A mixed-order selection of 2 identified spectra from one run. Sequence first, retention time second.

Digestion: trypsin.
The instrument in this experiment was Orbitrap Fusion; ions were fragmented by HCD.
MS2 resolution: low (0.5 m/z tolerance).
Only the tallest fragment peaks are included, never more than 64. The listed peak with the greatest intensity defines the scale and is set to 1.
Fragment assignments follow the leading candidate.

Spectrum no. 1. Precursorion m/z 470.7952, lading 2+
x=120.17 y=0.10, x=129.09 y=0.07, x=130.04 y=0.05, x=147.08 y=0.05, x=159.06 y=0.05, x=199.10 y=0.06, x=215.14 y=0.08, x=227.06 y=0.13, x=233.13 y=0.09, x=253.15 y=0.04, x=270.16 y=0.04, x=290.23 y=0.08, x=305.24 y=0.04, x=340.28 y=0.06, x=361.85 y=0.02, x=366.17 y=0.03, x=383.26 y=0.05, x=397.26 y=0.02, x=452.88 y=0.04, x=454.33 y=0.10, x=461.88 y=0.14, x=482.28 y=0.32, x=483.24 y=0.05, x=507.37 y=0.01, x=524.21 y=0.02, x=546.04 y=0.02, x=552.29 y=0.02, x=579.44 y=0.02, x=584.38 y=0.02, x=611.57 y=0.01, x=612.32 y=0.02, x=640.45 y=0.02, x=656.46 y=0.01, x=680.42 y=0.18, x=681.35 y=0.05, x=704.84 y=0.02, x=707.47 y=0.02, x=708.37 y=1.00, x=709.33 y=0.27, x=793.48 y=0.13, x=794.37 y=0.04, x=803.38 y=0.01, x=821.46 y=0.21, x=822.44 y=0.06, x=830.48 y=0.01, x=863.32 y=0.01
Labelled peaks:
708.37 b6
482.28 b4
709.33 b6 M+1
821.46 b7
680.42 a6
461.88 p-18^2
793.48 a7
120.17 y1
454.33 a4
233.13 y2
215.14 y2-18
822.44 b7 M+1
483.24 b4 M+1
383.26 b3
253.15 b2-17
270.16 b2
366.17 b3-17
Proposed peptides:
1. LRIVPELT | 0.99
RT (min): 50.7

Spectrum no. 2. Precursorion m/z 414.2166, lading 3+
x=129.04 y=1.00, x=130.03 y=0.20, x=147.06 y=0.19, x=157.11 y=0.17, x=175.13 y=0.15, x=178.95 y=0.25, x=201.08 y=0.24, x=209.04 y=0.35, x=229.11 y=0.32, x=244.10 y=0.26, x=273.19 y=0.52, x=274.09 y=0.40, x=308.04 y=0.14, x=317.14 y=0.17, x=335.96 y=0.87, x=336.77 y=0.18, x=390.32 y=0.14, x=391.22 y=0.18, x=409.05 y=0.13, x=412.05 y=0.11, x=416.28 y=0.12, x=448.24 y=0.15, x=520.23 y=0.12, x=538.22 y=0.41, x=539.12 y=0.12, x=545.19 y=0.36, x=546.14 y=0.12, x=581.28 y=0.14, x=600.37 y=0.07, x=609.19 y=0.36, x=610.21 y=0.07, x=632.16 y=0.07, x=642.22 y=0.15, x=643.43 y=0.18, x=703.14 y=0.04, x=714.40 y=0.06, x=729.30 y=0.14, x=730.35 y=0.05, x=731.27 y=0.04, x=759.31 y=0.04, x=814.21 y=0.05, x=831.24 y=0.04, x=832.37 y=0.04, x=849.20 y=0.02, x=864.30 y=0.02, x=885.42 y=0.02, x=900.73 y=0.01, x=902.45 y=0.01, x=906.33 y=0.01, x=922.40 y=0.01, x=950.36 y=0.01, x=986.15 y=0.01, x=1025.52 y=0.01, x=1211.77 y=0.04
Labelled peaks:
273.19 y5^2
538.22 b5
545.19 y5
609.19 b6
209.04 b2
201.08 y2-17
391.22 b4-18
317.14 y3
448.24 y4
581.28 a6
308.04 b3
409.05 b4
520.23 b5-18
539.12 b5 M+1
546.14 y5 M+1
610.21 b6 M+1
632.16 y6
832.37 y8
Proposed peptides:
1. HAVTEASPMVKA | 0.99
RT (min): 10.3